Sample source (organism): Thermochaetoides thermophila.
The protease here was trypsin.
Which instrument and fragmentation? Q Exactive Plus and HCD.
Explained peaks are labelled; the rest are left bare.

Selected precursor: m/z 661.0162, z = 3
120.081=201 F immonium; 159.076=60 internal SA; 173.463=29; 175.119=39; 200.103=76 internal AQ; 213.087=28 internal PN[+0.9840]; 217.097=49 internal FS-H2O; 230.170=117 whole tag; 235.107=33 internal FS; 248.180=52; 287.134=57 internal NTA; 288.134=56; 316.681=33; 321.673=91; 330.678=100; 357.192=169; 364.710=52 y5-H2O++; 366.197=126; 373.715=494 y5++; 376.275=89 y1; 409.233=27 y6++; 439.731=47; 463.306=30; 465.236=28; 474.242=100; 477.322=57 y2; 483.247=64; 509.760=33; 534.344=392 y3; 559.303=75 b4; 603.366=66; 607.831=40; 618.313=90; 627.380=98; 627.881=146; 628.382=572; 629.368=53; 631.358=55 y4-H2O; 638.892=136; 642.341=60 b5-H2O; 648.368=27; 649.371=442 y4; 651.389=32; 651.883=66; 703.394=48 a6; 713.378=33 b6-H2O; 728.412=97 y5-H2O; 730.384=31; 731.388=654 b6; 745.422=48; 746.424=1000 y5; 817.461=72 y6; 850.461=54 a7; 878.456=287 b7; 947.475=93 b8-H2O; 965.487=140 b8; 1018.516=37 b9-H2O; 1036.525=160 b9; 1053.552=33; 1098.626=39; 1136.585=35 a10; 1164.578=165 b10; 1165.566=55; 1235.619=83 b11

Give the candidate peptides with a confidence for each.
[+229.1629]-TGGNTAFSAQAPN[+0.9840]GTK[+229.1629]
How sure: confident, 99%
Competing matches: none

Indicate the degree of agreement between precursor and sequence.
Theory gives m/z 661.0179; the error is then -2.5 ppm.

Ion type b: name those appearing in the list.
b4, b6, b7, b8, b9, b10 and b11.

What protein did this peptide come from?
AAA+ ATPase domain-containing protein (CTHT_0001590, G0RZ38, Chaetomium thermophilum), residues 274 to 289.

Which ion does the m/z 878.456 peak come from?
The peak at m/z 878.456 comes from b7, that is, the first 7 residues (TGGNTAF), charge 1+.